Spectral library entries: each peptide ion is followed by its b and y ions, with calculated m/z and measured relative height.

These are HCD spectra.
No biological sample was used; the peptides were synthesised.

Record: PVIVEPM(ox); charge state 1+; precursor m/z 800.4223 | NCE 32
(635.376, 1) b6+
(538.324, 25) b5+
(491.217, 1) y4+
(409.281, 25) b4+
(392.149, 3) y3+
(310.213, 59) b3+
(263.106, 100) y2+
(197.128, 52) b2+
(166.053, 21) y1+

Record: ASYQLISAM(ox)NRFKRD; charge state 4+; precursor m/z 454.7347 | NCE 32
(747.896, 10) y12++
(683.867, 22) y11++
(627.325, 28) y10++
(570.783, 100) y9++
(565.309, 3) y4+
(563.282, 10) b5+
(527.267, 11) y8++
(491.748, 4) y7++
(450.198, 14) b4+
(418.552, 2) y10+++
(418.230, 4) y6++
(380.857, 2) y9+++
(322.140, 3) b3+
(290.146, 1) y2+
(159.076, 6) b2+
(134.045, 6) y1+

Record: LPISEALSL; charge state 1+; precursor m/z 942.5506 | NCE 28
(829.467, 10) y8+
(811.456, 16) b8+
(724.424, 40) b7+
(619.330, 5) y6+
(611.340, 100) b6+
(540.303, 22) b5+
(411.260, 10) b4+
(332.218, 2) y3+
(324.228, 10) b3+
(219.134, 2) y2+
(211.144, 15) b2+

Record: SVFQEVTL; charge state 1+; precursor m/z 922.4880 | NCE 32
(690.346, 10) b6+
(591.277, 100) b5+
(462.235, 35) b4+
(334.176, 34) b3+
(233.150, 28) y2+
(187.108, 44) b2+

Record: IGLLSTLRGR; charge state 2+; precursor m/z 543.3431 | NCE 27
(972.595, 11) y9+
(911.567, 25) b9+
(854.546, 12) b8+
(802.489, 27) y7+
(689.405, 51) y6+
(602.373, 18) y5+
(585.361, 34) b6+
(501.326, 10) y4+
(486.801, 71) y9++
(484.313, 15) b5+
(458.290, 47) y8++
(401.748, 27) y7++
(397.281, 21) b4+
(388.242, 9) y3+
(345.206, 12) y6++
(301.690, 7) y5++
(284.197, 100) b3+
(232.140, 29) y2+
(175.119, 37) y1+
(171.113, 23) b2+

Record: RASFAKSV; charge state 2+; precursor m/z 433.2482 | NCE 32
(748.410, 2) b7+
(661.378, 73) b6+
(551.319, 12) y5+
(533.283, 100) b5+
(462.246, 29) b4+
(374.709, 46) b7++
(333.213, 4) y3+
(331.193, 2) b6++
(315.178, 4) b3+
(205.118, 41) y2+
(118.086, 11) y1+